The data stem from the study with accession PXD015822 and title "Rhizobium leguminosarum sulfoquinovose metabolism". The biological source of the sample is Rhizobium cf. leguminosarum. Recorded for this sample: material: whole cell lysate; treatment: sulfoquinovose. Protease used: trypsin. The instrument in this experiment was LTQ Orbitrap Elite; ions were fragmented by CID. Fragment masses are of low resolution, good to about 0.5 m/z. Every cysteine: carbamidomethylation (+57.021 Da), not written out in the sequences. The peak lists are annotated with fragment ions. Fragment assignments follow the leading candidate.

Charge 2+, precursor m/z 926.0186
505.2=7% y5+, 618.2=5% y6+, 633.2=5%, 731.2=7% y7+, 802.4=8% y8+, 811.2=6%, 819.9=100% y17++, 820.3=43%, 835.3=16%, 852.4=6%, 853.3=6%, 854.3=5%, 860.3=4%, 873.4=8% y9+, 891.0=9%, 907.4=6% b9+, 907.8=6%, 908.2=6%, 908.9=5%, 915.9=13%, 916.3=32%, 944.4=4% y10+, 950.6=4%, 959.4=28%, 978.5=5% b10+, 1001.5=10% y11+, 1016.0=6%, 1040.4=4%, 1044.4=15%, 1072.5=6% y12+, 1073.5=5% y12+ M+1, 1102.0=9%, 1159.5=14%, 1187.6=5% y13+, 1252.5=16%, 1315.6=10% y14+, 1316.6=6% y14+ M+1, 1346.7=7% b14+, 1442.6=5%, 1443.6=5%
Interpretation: LVPLIQDAGAAALIAGDSR
How sure: 99%
Modified residues: none | Chemical formula: C81H139N23O26 | Precursor mass error: -1.9 ppm | Observed mass: 1850.023 Da